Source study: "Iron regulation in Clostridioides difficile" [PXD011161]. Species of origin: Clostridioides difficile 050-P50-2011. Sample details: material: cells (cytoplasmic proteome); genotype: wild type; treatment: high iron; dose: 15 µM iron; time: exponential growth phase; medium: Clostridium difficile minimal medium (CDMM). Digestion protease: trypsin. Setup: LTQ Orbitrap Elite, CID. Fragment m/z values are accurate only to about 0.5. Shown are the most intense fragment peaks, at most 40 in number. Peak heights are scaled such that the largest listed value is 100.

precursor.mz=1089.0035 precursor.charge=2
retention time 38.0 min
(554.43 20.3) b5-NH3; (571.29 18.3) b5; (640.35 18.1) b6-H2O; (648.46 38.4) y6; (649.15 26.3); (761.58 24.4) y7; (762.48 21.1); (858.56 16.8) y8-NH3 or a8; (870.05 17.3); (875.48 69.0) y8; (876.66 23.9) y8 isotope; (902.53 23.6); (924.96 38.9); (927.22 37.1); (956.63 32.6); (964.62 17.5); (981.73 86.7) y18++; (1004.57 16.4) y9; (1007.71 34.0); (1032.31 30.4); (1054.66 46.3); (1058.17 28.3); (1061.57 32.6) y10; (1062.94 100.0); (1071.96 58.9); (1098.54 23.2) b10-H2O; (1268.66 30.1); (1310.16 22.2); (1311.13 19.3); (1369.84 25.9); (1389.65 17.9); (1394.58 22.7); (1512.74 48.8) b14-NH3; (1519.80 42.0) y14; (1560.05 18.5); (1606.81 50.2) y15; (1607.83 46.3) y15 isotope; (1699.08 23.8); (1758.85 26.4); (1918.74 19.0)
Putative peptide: SQNLQSNNTEGENLGESDIK
Certainty: 90%
Other candidates: none
Modified residues: none
Theoretical neutral mass: 2175.9880 Da
Precursor error: +2.0 ppm
Intensity explained: 44%
Backbone bonds with an ion: 8 of 19
Order taken from the database: S1-Q2, N3-Q5, N7-E10, G15-K20